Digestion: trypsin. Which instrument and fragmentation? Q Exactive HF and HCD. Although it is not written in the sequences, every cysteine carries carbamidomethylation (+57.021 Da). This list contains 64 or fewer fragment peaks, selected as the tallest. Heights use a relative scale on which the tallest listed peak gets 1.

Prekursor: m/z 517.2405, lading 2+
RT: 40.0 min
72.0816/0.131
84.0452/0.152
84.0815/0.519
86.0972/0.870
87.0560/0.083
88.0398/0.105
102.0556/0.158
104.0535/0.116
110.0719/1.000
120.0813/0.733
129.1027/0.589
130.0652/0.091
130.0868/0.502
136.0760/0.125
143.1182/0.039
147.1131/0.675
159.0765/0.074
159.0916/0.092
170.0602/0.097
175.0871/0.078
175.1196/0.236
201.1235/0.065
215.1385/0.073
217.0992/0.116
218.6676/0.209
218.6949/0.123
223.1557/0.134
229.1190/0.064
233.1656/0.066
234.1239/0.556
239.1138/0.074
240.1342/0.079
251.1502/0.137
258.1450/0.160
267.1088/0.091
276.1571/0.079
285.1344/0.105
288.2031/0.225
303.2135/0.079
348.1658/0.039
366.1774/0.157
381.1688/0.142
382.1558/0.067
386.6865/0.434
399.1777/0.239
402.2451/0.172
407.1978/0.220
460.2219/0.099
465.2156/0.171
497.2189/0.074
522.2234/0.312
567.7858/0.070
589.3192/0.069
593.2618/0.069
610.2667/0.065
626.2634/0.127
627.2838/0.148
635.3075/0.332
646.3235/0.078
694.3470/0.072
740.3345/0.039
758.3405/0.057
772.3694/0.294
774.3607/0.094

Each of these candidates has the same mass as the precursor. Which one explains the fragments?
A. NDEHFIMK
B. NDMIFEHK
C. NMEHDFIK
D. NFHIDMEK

D, sequence NFHIDMEK.

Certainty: near certain
Peak labels: 84.0452: imm E-H2O | 84.0815: imm K-NH3 | 86.0972: imm L/I | 87.0560: a1 | 88.0398: imm D | 102.0556: imm E | 104.0535: imm M | 110.0719: imm H | 120.0813: imm F | 129.1027: y1-H2O | 130.0868: y1-NH3 | 147.1131: y1 | 201.1235: internal-ID-CO | 223.1557: internal-HI-CO | 229.1190: internal-ID | 234.1239: a2 | 251.1502: internal-HI | 258.1450: y2-H2O | 276.1571: y2 | 285.1344: internal-FH | 366.1774: internal-HID | 381.1688: b3-H2O | 382.1558: b3-NH3 | 386.6865: y6++ | 399.1777: b3 | 407.1978: y3 | 460.2219: y7++ | 497.2189: internal-HIDM | 522.2234: y4 | 610.2667: b5-NH3 | 627.2838: b5 | 635.3075: y5 | 758.3405: b6 | 772.3694: y6